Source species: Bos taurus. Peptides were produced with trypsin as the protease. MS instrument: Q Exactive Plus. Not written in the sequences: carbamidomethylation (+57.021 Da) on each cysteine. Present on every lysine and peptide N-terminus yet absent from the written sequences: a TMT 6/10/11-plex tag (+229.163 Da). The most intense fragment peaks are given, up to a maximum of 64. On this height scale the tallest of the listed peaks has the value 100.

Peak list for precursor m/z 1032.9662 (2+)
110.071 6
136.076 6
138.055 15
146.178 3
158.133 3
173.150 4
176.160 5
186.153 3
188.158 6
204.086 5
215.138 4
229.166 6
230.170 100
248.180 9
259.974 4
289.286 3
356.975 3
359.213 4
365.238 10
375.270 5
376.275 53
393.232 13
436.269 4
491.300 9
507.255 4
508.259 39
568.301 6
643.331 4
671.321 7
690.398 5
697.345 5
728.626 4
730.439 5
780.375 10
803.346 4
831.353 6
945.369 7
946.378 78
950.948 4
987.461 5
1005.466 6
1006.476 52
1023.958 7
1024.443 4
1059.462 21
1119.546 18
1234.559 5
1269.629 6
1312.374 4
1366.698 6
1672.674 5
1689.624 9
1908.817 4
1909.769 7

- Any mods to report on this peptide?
  The answer is no.

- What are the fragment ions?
  376.275 is y1 +K; 491.300 is y2 +D; 780.375 is y4 +CE; 1006.476 is y6 +PE; 1119.546 is y7 +I; 393.232 is b1 +Y; 508.259 is b2 +D; 671.321 is b3 +Y; 831.353 is b4 +C; 946.378 is b5 +D; 1059.462 is b6 +I; 365.238 is a1; 643.331 is a3; 1023.958 is prec-H2O^2; 1024.443 is prec-NH3^2; 136.076 is Imm-Y; 230.170 is whole tag

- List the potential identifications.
  YDYCDIPECEDK
Estimated confidence: 0.99

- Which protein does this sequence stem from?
  Plasminogen (PLG, P06868), residues 180 to 191.